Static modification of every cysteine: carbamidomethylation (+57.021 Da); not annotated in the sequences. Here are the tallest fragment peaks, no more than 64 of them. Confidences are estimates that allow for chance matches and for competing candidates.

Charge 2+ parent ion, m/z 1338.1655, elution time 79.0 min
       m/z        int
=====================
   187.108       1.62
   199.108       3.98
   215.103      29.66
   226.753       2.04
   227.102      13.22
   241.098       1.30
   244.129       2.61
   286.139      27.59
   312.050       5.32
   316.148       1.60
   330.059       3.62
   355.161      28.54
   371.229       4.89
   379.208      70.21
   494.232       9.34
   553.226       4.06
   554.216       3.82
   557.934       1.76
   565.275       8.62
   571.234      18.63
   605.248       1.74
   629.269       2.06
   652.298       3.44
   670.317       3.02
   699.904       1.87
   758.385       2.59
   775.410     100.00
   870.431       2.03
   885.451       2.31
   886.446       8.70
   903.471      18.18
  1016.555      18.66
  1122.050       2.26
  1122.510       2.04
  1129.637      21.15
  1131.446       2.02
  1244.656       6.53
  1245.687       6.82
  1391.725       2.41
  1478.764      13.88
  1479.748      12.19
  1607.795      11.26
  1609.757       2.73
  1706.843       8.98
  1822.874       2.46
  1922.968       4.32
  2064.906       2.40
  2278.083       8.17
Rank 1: VDALPEQTDVESFDLLQPLADGFR (prob. 0.99)
PTMs: none
Elemental formula: C119H183N29O41
Calculated mass: 2674.3126 Da
Mass error: +1.4 ppm
Share of listed intensity explained: 82%
Cleavages seen: 14 of 23
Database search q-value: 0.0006
Neutral mass: 2674.316 Da
Identified fragments: 187.11: a2, 199.11: int PE-CO, 215.10: b2, 227.10: int PE, 286.14: b3, 316.15: int TDV, 355.16: int PEQ, 379.21: y3, 494.23: y4, 565.28: y5, 571.23: int PEQTD, 758.39: y7-NH3, 775.41: y7, 885.45: y8-H2O, 886.45: y8-NH3, 903.47: y8, 1016.56: y9, 1129.64: y10, 1244.66: y11, 1391.73: y12, 1478.76: y13, 1607.80: y14, 1922.97: y17

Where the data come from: For digestion, trypsin was used.